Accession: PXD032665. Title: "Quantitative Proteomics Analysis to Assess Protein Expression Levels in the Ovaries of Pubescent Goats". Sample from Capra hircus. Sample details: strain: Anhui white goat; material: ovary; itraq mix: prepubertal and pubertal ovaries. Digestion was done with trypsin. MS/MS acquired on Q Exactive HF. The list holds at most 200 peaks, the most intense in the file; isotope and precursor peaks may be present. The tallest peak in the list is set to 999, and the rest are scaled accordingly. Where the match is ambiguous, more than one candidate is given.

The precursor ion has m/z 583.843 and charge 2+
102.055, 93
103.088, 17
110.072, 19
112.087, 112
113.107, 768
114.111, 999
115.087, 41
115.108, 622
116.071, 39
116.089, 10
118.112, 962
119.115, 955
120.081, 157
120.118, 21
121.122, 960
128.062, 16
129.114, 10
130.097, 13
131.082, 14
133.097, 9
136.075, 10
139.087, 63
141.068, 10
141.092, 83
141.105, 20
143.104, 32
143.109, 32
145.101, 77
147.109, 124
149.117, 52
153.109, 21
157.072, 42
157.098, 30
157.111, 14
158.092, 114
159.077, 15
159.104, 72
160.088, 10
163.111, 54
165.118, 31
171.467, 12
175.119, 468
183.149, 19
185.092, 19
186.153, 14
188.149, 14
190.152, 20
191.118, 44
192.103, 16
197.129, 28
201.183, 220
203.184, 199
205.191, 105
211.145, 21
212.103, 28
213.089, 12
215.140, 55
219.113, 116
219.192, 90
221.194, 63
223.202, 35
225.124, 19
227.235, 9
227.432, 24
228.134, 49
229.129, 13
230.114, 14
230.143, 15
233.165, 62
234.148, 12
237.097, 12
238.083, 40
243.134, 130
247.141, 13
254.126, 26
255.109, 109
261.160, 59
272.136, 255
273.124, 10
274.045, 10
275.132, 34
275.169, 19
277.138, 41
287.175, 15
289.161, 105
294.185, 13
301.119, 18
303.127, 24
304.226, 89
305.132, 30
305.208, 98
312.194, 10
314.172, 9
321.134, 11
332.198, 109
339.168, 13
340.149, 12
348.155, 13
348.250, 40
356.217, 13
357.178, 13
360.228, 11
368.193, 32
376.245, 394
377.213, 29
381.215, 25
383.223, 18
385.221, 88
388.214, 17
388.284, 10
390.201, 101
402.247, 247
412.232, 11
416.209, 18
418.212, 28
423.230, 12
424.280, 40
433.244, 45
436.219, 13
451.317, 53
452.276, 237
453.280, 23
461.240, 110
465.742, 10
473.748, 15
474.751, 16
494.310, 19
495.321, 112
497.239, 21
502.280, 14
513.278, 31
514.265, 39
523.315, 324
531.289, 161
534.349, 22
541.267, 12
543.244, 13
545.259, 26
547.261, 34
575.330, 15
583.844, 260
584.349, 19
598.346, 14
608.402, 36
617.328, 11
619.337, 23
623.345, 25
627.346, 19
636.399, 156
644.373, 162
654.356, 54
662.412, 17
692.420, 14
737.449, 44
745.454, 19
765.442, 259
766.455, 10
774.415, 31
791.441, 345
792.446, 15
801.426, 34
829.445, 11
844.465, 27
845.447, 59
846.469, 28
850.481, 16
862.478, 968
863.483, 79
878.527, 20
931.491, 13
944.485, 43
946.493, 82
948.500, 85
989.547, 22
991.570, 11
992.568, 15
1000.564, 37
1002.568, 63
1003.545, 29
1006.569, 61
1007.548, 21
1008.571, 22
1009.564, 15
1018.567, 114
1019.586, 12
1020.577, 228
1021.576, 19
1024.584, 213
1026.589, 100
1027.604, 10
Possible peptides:
1. [+304.2054]-AFIEINR (prob. 99%)
Monoisotopic mass: 1165.6762 Da
Bond coverage: 6 of 6
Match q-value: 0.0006
Measured neutral mass: 1165.671 Da
Order taken from the database: none
Fragment assignments: y1 175.119 | y2 289.161 | y3 402.247 | y4 531.289 | y5 644.373 | y6 791.441 | b1 376.245 | b2 523.315 | b3 636.399 | b4 765.442 | b5 878.527 | b6 992.568 | y1-NH3 158.092 | y2-NH3 272.136 | y3-NH3 385.221 | y4-H2O 513.278 | y4-NH3 514.265 | y5-NH3 627.346 | y5-NH3^2 314.172 | y6-NH3 774.415 | a1 348.250 | a2 495.321 | a3 608.402 | a4 737.449 | prec-NH3^2 575.330 | prec^2 583.844 | EIN-H2O internal 339.168 | IEI internal 356.217 | EIN internal 357.178 | FIE internal 390.201 | imm(E) 102.055 | imm(R-NH3) 112.087 | imm(R) 129.114 | tag reporter 113.107 | tag reporter 114.111 | tag reporter 115.108 | tag reporter 118.112 | tag reporter 119.115 | tag reporter 120.118 | tag reporter 121.122 | prec^2 M+1 584.349 | y6 M+1 792.446